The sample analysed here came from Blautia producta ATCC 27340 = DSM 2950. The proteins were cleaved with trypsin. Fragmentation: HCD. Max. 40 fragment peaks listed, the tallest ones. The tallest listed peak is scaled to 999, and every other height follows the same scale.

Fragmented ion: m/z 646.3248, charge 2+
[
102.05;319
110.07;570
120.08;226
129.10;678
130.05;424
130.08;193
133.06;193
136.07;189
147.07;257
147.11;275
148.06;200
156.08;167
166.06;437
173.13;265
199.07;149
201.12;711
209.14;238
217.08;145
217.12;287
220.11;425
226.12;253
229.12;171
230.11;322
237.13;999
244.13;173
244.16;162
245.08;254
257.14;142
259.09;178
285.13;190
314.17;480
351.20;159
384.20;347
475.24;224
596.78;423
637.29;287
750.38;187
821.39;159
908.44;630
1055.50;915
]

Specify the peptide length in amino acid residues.
Residues: 12.

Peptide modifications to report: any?
No modification to report.

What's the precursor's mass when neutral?
M = (m/z − 1.00728) × 2 = 1290.635 Da.

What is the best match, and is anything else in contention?
1) VHFSAINGDGFK: 0.99

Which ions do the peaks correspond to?
* 237.13 = b2
* 1055.50 = y10
* 129.10 = y1-H2O
* 908.44 = y9
* 110.07 = Imm-H
* 596.78 = y11++
* 384.20 = b3
* 637.29 = y6
* 147.11 = y1
* 209.14 = a2
* 120.08 = Imm-F
* 130.08 = y1-NH3
* 285.13 = int HF
* 750.38 = y7
* 351.20 = y3
* 257.14 = int HF-CO

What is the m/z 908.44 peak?
mz=908.44; ion=y9; description=the last 9 residues (SAINGDGFK), charge 1+

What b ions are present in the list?
b2 and b3.